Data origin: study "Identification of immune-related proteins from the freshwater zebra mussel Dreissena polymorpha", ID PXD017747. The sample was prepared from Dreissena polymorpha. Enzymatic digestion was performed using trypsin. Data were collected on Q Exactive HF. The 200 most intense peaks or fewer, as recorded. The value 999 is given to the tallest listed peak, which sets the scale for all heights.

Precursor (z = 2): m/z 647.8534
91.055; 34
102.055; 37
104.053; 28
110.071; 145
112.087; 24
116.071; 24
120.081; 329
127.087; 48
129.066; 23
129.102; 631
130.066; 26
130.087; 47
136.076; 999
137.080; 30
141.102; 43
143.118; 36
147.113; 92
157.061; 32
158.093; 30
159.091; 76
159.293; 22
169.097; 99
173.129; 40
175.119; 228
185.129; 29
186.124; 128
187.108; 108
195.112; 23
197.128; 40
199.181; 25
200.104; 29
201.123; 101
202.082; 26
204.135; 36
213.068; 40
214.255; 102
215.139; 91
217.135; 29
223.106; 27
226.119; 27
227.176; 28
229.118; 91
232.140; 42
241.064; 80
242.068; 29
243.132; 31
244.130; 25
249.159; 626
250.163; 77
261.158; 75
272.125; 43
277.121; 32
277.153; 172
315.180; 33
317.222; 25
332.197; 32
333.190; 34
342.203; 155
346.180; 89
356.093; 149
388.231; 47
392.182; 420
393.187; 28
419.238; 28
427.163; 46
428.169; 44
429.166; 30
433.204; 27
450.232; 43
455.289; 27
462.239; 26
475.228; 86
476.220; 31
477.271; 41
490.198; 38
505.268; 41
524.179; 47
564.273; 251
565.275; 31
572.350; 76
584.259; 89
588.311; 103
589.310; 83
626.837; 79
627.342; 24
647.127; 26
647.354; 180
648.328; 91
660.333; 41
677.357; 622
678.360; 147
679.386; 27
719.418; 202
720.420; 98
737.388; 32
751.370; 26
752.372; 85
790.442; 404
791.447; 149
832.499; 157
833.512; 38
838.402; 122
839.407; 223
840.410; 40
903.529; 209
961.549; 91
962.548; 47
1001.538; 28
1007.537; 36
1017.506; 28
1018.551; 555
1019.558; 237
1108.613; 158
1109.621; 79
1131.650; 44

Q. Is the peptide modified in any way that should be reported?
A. No, nothing to report.

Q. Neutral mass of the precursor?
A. 1293.692 Da, from (m/z − 1.00728) × 2.

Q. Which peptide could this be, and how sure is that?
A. YLDLIINSSTR [secure]

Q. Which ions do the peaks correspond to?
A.
ion	m/z
y1 +R	175.12
y4 +SST	450.23
y5 +N	564.27
y6 +I	677.36
y7 +I	790.44
y8 +L	903.53
y9 +D	1018.55
b2 +YL	277.15
b3 +D	392.18
b4 +L	505.27
y1-NH3	158.09
y4-NH3	433.20
y6-NH3	660.33
b9-H2O	1001.54
a2	249.16
a4	477.27
internal LI-CO	199.18
internal LD-CO	201.12
internal NS	202.08
internal LI	227.18
internal LD	229.12
internal LDL	342.20
internal LDLI	455.29
imm R-NH3	112.09
imm Y	136.08
imm Y 13C	137.08
a2 13C	250.16
b3 13C	393.19
y5 13C	565.28
y6 13C	678.36
y7 13C	791.45
y9 13C	1019.56